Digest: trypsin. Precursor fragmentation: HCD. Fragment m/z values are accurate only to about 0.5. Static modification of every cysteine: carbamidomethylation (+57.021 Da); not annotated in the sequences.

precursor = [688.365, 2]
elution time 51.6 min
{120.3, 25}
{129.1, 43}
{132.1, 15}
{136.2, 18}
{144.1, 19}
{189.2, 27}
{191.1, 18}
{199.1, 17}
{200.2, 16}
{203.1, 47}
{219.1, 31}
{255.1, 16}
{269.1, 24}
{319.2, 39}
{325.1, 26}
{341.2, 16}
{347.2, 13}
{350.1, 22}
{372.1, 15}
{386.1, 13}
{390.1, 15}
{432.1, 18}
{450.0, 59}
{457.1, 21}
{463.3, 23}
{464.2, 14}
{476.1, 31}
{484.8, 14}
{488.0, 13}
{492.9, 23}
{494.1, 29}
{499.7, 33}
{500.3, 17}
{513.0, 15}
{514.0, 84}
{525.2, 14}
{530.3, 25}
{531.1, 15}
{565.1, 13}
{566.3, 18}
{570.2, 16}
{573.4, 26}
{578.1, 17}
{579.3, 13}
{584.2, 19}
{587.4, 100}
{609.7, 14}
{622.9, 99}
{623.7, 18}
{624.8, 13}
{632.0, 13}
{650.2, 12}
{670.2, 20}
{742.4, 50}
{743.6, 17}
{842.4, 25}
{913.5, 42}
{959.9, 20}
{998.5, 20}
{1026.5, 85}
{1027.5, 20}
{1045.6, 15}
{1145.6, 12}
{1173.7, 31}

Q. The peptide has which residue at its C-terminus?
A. Leucine or isoleucine, symbol L/I.

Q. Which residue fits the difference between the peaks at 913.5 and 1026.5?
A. The spacing of 113.0 matches leucine or isoleucine (L/I), whose residue mass is 113.1.

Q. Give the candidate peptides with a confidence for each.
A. KPERSEDALFAL - 99%

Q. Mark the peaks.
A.
y1: 132.1
y2: 203.1
y3: 350.1
y4: 463.3
b7: 842.4
b8: 913.5
b9: 1026.5
b9++: 514.0
b10: 1173.7
b10++: 587.4
b11++: 622.9
a9: 998.5
a10: 1145.6
b9 13C: 1027.5

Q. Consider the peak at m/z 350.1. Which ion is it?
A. The peak at m/z 350.1 is assigned to y3, which represents the last 3 residues (FAL), charge 1+.

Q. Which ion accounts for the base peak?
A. The ion b10++ gives the peak at m/z 587.4; it corresponds to the first 10 residues (KPERSEDALF), charge 2+.